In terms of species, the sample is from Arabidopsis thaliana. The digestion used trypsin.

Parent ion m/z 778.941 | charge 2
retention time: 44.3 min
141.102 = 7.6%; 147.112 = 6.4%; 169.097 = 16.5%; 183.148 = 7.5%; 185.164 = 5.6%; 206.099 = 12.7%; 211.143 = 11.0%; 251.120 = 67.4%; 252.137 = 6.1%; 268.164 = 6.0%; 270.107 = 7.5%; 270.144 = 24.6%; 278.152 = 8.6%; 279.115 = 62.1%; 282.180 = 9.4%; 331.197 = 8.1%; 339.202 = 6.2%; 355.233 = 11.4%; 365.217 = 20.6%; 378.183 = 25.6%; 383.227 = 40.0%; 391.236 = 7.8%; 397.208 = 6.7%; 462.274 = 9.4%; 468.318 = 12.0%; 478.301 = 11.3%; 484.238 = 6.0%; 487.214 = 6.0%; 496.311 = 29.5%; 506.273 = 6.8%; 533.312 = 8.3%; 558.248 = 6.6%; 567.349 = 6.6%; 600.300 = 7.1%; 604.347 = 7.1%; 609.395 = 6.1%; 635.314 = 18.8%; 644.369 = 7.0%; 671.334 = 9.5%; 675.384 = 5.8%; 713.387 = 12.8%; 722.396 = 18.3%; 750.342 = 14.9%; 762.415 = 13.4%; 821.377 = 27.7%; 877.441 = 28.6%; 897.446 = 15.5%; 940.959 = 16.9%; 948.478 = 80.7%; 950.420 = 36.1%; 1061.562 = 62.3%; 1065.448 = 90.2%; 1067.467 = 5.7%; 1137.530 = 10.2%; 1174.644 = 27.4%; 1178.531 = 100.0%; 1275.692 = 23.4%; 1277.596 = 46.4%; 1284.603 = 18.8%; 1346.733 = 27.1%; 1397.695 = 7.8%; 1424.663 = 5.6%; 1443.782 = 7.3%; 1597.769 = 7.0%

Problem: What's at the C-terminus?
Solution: Lysine, i.e. K.

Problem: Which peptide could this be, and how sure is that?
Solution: IPATLIADSAAAALMK (prob. 99%)

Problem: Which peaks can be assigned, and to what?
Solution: 147.112 = y1; 278.152 = y2; 391.236 = y3; 462.274 = y4; 533.312 = y5; 604.347 = y6; 675.384 = y7; 762.415 = y8; 877.441 = y9; 948.478 = y10; 1061.562 = y11; 1174.644 = y12; 1275.692 = y13; 1346.733 = y14; 1443.782 = y15; 722.396 = y15(2+); 211.143 = b2; 282.180 = b3; 383.227 = b4; 496.311 = b5; 609.395 = b6; 713.387 = y15-H2O(2+); 365.217 = b4-H2O; 478.301 = b5-H2O; 183.148 = a2; 355.233 = a4; 468.318 = a5; 270.144 = int. PAT; 567.349 = int. PATLIA
Probably co-isolated: MFVLDEADEMLSR/2 at m/z 778.36, with 279.115 = b2; 378.183 = b3; 506.273 = y4; 635.314 = y5; 750.342 = y6; 821.377 = y7; 950.420 = y8; 1065.448 = y9; 1178.531 = y10; 1277.596 = y11; 1424.663 = y12